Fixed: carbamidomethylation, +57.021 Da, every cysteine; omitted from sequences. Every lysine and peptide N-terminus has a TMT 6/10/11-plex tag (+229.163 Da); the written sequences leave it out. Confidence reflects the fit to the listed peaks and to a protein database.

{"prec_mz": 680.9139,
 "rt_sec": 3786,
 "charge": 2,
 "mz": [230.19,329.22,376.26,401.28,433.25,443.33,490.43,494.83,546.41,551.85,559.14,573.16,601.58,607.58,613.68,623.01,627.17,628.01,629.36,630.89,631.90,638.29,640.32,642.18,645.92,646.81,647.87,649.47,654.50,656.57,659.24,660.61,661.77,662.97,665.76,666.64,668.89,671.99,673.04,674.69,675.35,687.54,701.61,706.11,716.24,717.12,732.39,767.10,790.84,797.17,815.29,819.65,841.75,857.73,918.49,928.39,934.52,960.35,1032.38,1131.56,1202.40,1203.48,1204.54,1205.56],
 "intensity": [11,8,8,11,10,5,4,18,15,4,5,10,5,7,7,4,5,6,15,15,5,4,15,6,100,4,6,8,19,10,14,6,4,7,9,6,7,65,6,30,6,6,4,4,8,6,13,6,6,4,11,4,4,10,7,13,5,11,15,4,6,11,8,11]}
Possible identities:
1) VNGESVIGK: 0.99
Modified residues: only the fixed ones
Formula: C54[13C]8H107N13[15N]2O18
Theoretical neutral mass: 1359.8128 Da
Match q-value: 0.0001
Protein match: Rho GTPase-activating protein 21 (Arhgap21, Q6DFV3)
Precursor neutral mass: 1359.813 Da
Identified fragments: b1 at 329.22; y1 at 376.26; y2 at 433.25; b2 at 443.33; y3 at 546.41; b4 at 629.36; p-H2O++ at 671.99; b5 at 716.24; y5 at 732.39; b6 at 815.29; y7 at 918.49; b7 at 928.39; y8 at 1032.38

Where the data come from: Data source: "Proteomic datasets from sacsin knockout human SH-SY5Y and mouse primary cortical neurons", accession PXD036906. Sample organism: Mus musculus. enzyme=trypsin. Fragmentation | CID. The fragment scans are low resolution (about ±0.5 m/z).